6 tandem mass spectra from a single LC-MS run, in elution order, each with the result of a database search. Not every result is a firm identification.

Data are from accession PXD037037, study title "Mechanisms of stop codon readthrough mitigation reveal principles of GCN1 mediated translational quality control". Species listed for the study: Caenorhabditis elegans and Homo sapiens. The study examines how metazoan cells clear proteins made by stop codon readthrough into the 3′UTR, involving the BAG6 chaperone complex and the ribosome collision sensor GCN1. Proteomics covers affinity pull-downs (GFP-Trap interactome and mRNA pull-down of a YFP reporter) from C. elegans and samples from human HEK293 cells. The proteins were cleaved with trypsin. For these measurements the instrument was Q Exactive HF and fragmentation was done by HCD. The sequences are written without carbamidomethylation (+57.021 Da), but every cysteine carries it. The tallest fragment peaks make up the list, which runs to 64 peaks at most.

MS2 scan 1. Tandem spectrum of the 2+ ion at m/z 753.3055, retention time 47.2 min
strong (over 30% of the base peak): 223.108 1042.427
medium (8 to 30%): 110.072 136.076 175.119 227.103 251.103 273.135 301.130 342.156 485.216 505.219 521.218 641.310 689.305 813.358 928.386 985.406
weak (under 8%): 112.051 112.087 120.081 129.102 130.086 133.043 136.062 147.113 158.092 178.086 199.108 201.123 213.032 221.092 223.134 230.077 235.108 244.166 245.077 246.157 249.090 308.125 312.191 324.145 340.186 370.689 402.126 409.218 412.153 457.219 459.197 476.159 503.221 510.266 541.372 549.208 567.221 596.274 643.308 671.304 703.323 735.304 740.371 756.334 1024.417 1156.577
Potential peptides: unassigned
Precursor neutral mass: 1504.596 Da

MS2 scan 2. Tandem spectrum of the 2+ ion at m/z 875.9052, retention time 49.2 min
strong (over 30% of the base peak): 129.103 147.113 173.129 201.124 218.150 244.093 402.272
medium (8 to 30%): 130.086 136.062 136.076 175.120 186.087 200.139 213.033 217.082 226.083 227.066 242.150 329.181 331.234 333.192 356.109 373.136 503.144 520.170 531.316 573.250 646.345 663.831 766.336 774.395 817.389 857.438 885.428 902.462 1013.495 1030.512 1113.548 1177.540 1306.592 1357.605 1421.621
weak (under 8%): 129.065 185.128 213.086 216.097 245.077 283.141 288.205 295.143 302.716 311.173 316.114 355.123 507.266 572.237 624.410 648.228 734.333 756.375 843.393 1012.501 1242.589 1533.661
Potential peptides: no reliable match
Precursor neutral mass: 1749.796 Da
Part of the spectrum fits: SLQDEM[+15.9949]QQQDEAIAK, charge 2, m/z 875.41; its peaks: 147.113 = y1, 201.124 = b2, 218.150 = y2, 329.181 = b3, 331.234 = y3, 402.272 = y4, 531.316 = y5, 573.250 = b5, 646.345 = y6, 774.395 = y7, 902.462 = y8, 1030.512 = y9, 1306.592 = y11, 1421.621 = y12

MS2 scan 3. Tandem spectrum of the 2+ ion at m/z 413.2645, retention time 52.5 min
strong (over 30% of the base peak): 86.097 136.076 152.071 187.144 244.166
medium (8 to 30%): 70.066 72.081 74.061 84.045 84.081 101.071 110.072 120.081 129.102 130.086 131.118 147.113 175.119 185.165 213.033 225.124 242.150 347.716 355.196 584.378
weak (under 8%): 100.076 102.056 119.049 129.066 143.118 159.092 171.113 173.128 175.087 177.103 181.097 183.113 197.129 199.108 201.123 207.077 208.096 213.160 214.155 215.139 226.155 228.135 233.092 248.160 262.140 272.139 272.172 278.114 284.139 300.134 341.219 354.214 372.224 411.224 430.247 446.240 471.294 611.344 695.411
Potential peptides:
  LQIVQPK (0.90)
Intensity explained: 49% | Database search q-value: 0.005 | Precursor neutral mass: 824.514 Da
Annotation: 70.066 = imm P, 72.081 = imm V, 84.045 = imm Q-NH3, 84.081 = imm K-NH3, 86.097 = imm L/I, 101.071 = imm Q, 129.102 = y1-H2O, 130.086 = y1-NH3, 147.113 = y1, 214.155 = a2, 225.124 = b2-NH3, 226.155 = y2-H2O, 242.150 = b2, 244.166 = y2, 341.219 = internal-QIV, 354.214 = y3-H2O, 355.196 = y3-NH3, 372.224 = y3, 471.294 = y4, 584.378 = y5, 695.411 = y6-NH3

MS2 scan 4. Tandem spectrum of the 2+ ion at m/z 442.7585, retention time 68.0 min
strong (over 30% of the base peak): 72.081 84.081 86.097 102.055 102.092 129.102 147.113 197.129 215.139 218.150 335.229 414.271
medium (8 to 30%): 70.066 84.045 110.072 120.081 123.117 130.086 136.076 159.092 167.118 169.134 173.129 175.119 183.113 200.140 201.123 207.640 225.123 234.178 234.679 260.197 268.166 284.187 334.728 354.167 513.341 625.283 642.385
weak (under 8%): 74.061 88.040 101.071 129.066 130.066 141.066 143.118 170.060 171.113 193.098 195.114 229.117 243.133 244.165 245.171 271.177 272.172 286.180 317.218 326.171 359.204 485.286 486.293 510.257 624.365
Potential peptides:
  ELEVPVAK (0.98)
Intensity explained: 66% | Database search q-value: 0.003 | Precursor neutral mass: 883.502 Da
Annotation: 70.066 = imm P, 72.081 = imm V, 84.045 = imm E-H2O, 84.081 = imm K-NH3, 86.097 = imm L/I, 102.055 = a1, 129.102 = y1-H2O, 130.086 = y1-NH3, 143.118 = internal-VA-CO, 147.113 = y1, 169.134 = internal-VP-CO, 171.113 = internal-VA, 197.129 = internal-VP, 200.140 = y2-H2O, 201.123 = y2-NH3, 207.640 = y4^2, 215.139 = a2, 218.150 = y2, 225.123 = b2-H2O, 229.117 = internal-EV, 243.133 = b2, 268.166 = internal-PVA, 317.218 = y3, 326.171 = internal-EVP, 354.167 = b3-H2O, 414.271 = y4, 513.341 = y5, 642.385 = y6

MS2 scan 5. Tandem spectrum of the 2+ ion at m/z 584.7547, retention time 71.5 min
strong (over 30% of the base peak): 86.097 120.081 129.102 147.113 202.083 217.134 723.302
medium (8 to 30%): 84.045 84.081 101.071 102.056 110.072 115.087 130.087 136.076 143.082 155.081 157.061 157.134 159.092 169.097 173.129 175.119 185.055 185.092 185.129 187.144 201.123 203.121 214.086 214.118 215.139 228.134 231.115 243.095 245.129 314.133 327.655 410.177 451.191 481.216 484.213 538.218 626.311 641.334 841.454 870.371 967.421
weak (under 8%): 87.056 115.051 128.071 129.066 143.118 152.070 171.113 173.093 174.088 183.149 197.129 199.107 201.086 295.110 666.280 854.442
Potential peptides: none found
Precursor neutral mass: 1167.495 Da

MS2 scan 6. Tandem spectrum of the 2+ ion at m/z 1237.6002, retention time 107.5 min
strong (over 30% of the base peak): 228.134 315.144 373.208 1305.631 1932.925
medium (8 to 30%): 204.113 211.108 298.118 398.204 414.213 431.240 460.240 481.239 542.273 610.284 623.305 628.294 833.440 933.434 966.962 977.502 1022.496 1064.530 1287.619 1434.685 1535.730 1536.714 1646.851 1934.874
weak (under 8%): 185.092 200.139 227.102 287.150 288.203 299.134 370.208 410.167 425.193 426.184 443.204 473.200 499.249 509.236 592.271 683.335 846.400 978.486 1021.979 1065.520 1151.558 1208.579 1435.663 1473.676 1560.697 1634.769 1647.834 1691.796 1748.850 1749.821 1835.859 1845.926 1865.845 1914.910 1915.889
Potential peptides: none found
Precursor neutral mass: 2473.186 Da